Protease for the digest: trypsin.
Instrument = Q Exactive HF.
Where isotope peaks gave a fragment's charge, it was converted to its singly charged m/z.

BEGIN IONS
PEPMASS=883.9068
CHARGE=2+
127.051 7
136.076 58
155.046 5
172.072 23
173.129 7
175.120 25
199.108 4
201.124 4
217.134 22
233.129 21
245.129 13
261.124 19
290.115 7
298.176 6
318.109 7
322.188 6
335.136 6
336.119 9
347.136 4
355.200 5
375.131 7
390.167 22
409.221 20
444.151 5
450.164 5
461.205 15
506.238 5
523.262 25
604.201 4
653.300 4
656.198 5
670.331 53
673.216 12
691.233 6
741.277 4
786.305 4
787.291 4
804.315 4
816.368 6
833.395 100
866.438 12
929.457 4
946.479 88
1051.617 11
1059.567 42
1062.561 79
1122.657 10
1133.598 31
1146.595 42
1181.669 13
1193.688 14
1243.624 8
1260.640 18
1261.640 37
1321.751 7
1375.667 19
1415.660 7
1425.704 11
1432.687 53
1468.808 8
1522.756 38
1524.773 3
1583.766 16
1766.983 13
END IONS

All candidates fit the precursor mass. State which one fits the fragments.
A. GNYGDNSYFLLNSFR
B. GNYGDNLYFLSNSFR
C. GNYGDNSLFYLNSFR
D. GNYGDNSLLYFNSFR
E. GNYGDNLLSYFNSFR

Chosen: D (GNYGDNSLLYFNSFR). Count the b and y ions that match: 11 for A, 10 for B, 12 for C, 14 for D and 12 for E.

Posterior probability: 99%
Labelled peaks: immonium Y 136.076, b2-17 155.046, b2 172.072, int SL-28 173.129, y1 175.120, int SL 201.124, b3-17 318.109, y2 322.188, b3 335.136, int YGD 336.119, b4-17 375.131, y3 409.221, int NYGD 450.164, y4-17 506.238, y4 523.262, b6-17 604.201, y5-17 653.300, y5 670.331, b7-17 691.233, b8-17 804.315, y6-17 816.368, y6 833.395, y7-17 929.457, y7 946.479, y8 1059.567, y9 1146.595, y10 1260.640, y11 1375.667, y12-17 1415.660, y12 1432.687